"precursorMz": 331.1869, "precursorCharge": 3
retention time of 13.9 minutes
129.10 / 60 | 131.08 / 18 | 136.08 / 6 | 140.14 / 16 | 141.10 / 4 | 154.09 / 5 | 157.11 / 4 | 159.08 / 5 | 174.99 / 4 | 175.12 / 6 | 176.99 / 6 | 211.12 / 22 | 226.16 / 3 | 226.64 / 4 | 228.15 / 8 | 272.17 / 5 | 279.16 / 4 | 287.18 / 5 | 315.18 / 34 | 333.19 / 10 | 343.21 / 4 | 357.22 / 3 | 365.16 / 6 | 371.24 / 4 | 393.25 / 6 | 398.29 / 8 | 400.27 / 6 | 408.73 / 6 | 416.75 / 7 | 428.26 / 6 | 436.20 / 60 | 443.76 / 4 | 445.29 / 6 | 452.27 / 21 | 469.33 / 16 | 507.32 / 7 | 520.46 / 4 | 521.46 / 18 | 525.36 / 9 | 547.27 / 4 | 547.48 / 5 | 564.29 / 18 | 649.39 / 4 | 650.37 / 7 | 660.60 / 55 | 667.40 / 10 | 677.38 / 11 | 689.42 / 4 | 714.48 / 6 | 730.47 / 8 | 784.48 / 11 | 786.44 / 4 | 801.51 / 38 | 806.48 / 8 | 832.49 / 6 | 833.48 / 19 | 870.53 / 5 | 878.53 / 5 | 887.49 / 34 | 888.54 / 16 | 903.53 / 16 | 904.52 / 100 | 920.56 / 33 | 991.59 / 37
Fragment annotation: 904.52 (y8); 436.20 (y4); 887.49 (y8-17); 315.18 (b3); 833.48 (y7); 564.29 (y5); 131.08 (a2); 469.33 (internal ARLK); 677.38 (y6); 398.29 (internal RLK); 408.73 (y7-17^2); 400.27 (a4); 428.26 (b4); 365.16 (y3); 870.53 (b8); 159.08 (b2); 287.18 (a3); 443.76 (y8-18^2); 547.27 (y5-17)
Best candidate: SARLKARSC
Match probability: 99%
Also possible: none found
Mods: none | Elemental formula: C39H74N16O12S | Mass error: -0.4 ppm | Intensity explained: 41% | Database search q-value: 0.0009 | From protein: UPF0688 protein C1orf174 (C1orf174, Q8IYL3) | Species: Homo sapiens | Residues whose order the peaks leave open: R7-S8

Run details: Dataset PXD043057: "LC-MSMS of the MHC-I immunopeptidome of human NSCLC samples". Sample: Homo sapiens. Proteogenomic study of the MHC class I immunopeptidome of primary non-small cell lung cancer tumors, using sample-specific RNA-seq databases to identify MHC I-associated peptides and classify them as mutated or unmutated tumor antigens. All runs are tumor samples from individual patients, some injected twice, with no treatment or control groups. Conditions of this sample: material: lung tumor tissue; clinical group: non-small cell lung carcinoma; extract: MHC class I immunoprecipitation (W6/32), eluted peptides. The peptides went into the measurement without being digested by a protease. Which instrument? orbitrap.